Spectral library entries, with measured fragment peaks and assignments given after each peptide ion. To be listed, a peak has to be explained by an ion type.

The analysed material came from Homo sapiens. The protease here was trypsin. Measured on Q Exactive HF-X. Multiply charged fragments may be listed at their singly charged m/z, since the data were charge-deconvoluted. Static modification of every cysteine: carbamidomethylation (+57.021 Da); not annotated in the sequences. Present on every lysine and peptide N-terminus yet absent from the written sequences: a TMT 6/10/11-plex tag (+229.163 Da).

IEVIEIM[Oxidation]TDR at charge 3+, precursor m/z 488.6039
102.055,0.150 [Imm-E]; 112.087,0.033 [Imm-R-NH3]; 158.093,0.066 [y1-NH3]; 175.119,0.432 [y1]; 187.096,0.012 [y3-H2O²⁺]
215.140,0.046 [internal IE-CO]; 217.082,0.012 [internal TD]; 230.171,0.383 [cleaved tag]; 243.135,0.022 [internal IE]; 273.120,0.052 [y2-NH3]
290.147,0.044 [y2]; 315.260,0.082 [a1]; 342.201,0.024 [internal EVI]; 343.255,0.174 [b1]; 374.168,0.042 [y3-NH3]
391.195,0.146 [y3]; 444.303,0.097 [a2]; 472.298,1.000 [b2]; 474.232,0.240 [y4-CH4SO]; 538.230,0.123 [y4]
543.372,0.186 [a3]; 571.367,0.657 [b3]; 587.316,0.189 [y5-CH4SO]; 651.314,0.053 [y5]; 656.456,0.023 [a4]
684.451,0.083 [b4]; 716.359,0.179 [y6-CH4SO]; 762.347,0.020 [y6-H2O]; 780.357,0.015 [y6]; 785.499,0.019 [a5]
813.495,0.055 [b5]
Confidence: 0.99